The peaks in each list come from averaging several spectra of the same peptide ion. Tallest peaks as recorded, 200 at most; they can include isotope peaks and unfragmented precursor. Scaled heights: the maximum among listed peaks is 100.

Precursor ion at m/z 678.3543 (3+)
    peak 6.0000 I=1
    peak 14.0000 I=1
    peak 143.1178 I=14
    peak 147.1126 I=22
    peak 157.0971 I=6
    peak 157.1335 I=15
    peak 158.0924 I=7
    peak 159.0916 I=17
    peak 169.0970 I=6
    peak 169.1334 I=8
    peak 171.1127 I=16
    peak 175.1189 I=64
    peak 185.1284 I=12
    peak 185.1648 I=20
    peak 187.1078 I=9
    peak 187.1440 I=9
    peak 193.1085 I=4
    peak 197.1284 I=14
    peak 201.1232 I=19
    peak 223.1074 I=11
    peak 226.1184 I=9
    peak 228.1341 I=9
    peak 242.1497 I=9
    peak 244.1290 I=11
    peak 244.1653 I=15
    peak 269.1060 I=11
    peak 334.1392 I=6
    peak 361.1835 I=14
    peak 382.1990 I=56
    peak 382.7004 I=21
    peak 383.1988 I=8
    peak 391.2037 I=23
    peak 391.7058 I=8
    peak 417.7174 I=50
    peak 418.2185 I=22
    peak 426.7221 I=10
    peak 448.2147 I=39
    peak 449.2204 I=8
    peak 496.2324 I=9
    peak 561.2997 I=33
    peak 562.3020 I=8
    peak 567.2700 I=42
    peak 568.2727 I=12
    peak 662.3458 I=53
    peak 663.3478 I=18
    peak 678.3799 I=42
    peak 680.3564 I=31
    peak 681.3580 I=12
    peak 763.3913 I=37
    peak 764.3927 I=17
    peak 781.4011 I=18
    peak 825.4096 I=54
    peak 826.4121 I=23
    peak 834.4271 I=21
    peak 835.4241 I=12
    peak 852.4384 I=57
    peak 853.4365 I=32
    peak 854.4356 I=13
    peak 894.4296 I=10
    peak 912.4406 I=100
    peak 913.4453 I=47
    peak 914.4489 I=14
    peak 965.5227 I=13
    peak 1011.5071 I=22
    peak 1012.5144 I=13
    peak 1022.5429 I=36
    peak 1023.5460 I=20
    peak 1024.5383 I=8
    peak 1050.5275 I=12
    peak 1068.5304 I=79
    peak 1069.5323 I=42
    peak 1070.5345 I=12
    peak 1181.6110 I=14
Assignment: HMLNALTALGVSYTLSADR
Match confidence: very high
Source protein: 3-phosphoshikimate 1-carboxyvinyltransferase (aroA, P0A6D3)
Order not shown by the fragments: H1-M2, L3-N4, A17-D18
Labelled peaks: 175.1189 -> y1, 361.1835 -> y3, 448.2147 -> y4, 561.2997 -> y5, 662.3458 -> y6, 825.4096 -> y7, 912.4406 -> y8, 1011.5071 -> y9, 1068.5304 -> y10, 1181.6110 -> y11, 269.1060 -> b2, 496.2324 -> b4, 567.2700 -> b5, 680.3564 -> b6, 781.4011 -> b7, 391.2037 -> b7^2+, 852.4384 -> b8, 426.7221 -> b8^2+, 965.5227 -> b9, 1022.5429 -> b10, 158.0924 -> y1-17, 894.4296 -> y8-18, 1050.5275 -> y10-18, 763.3913 -> b7-18, 834.4271 -> b8-18, 417.7174 -> b8-18^2+, 143.1178 -> int LG-28, 157.0971 -> int GV, 157.1335 -> int AL-28, 169.0970 -> int VS-18, 171.1127 -> int LG, 185.1284 -> int AL, 187.1078 -> int VS, 201.1232 -> int LS, 226.1184 -> int GVS-18, 228.1341 -> int LN, 242.1497 -> int ALG, 244.1290 -> int GVS, 391.7058 -> b7^2+ iso1, 418.2185 -> b8-18^2+ iso1, 449.2204 -> y4 iso1, 562.3020 -> y5 iso1, 568.2727 -> b5 iso1, 663.3478 -> y6 iso1, 681.3580 -> b6 iso1, 764.3927 -> b7-18 iso1, 826.4121 -> y7 iso1, 835.4241 -> b8-18 iso1, 853.4365 -> b8 iso1, 854.4356 -> b8 iso2, 913.4453 -> y8 iso1, 914.4489 -> y8 iso2, 1012.5144 -> y9 iso1, 1023.5460 -> b10 iso1, 1024.5383 -> b10 iso2, 1069.5323 -> y10 iso1, 1070.5345 -> y10 iso2

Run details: organism=Escherichia coli. The method of fragmentation was HCD.